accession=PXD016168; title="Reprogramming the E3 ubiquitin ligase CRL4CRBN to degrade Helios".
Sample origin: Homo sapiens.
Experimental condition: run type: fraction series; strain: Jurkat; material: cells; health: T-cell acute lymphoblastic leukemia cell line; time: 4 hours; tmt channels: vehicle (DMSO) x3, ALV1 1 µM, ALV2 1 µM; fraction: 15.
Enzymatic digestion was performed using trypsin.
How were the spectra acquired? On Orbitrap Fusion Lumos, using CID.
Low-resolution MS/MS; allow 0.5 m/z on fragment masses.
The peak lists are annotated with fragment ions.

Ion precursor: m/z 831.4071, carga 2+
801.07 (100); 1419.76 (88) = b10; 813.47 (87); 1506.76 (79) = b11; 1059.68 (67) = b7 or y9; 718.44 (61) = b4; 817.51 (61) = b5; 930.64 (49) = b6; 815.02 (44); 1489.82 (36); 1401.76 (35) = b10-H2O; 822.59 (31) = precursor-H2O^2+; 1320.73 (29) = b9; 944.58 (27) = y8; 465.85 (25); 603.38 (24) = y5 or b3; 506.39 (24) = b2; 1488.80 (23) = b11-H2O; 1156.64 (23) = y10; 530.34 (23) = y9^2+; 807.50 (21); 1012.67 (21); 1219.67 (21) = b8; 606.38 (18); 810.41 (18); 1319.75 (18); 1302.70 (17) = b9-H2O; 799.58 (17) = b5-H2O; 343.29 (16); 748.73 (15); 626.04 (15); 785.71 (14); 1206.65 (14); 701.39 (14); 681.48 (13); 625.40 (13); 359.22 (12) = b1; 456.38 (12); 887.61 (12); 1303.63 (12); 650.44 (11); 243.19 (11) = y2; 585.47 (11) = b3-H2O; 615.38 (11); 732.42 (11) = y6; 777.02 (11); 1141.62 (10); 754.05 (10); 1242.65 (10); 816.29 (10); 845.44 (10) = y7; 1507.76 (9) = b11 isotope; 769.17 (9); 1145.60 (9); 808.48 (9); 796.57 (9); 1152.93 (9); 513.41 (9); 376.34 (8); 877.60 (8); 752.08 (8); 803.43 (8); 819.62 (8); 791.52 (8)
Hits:
* (+229.16)-EFPDVLEC(+57.02)TVSH, probability 0.99
Modifications: a TMT 6/10/11-plex tag on the N-terminus and carbamidomethylation on C8
Theoretical neutral mass: 1660.7970 Da
Error: +1.6 ppm
Cleavages seen: 10 of 11
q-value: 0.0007
From protein: Glutamate--cysteine ligase regulatory subunit (GCLM, P48507)
Organism: Homo sapiens
Measured neutral mass: 1660.800 Da
Peptide ends: one end was not made by the enzyme
Residues whose order the peaks leave open: E7-C8